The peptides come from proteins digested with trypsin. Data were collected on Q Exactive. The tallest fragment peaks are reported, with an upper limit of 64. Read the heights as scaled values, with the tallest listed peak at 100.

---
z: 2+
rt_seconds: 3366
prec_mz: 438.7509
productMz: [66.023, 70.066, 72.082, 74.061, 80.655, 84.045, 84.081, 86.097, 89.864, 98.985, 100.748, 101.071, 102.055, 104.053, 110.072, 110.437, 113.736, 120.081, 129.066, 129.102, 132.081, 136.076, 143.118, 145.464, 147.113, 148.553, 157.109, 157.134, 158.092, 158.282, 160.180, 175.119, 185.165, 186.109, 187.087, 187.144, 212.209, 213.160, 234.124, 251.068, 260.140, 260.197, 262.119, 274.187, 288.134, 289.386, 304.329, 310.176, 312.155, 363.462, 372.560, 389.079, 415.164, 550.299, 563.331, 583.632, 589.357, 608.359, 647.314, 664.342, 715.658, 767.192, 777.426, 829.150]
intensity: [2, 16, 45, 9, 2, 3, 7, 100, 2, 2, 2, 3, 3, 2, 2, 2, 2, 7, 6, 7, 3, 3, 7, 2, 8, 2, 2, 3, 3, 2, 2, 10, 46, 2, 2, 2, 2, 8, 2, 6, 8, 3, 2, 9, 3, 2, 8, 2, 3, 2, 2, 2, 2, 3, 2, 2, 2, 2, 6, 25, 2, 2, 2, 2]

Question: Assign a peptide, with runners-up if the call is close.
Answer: VINFEVR
Confidence: fairly confident
Other contenders: -

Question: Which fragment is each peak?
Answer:
175.119  y1
274.187  y2
550.299  y4
664.342  y5
777.426  y6
213.160  b2
157.109  y1-H2O
158.092  y1-NH3
647.314  y5-NH3
310.176  b3-NH3
185.165  a2
234.124  internal-NF-CO
262.119  internal-NF
72.082  imm. V
84.045  imm. E-H2O
86.097  imm. L/I
102.055  imm. E
120.081  imm. F

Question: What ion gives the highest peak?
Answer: m/z 86.097 is imm. L/I: the immonium ion of leucine or isoleucine.

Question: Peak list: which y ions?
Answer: y1, y2, y4, y5 and y6.

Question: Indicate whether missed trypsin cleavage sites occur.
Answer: None.

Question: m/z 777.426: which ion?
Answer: m/z 777.426 is labelled y6, which refers to the last 6 residues (INFEVR), charge 1+.